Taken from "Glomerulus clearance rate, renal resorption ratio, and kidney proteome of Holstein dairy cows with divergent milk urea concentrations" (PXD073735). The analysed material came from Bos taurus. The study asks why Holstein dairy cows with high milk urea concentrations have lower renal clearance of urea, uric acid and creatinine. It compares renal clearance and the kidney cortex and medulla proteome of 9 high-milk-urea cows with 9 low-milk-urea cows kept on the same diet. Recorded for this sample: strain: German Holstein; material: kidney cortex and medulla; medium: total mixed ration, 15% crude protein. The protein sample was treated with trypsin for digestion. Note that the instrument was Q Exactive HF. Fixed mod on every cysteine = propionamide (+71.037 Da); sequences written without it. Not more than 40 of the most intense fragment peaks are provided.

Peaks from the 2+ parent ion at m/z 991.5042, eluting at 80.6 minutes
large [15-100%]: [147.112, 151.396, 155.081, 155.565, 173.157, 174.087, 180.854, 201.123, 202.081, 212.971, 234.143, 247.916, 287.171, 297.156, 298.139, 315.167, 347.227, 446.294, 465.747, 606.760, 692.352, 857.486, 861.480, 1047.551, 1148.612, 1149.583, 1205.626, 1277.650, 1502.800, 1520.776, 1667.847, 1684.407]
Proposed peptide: NSLFGSVETW[+3.9949]PWQVLSK (tentative, 45%); alternatively NSLFGSVETWPW[+3.9949]QVLSK (tentative, 45%)
Too few site-determining ions to place the modification firmly.
Assignments for the first candidate: 147.11 -> y1+, 234.14 -> y2+, 347.23 -> y3+, 446.29 -> y4+, 857.49 -> y7+, 1047.55 -> y8+, 1148.61 -> y9+, 1277.65 -> y10+, 1520.78 -> y13+, 1667.85 -> y14+, 202.08 -> b2+, 315.17 -> b3+, 297.16 -> b3-H2O+, 298.14 -> b3-NH3+, 174.09 -> a2+, 287.17 -> a3+, 201.12 -> SL internal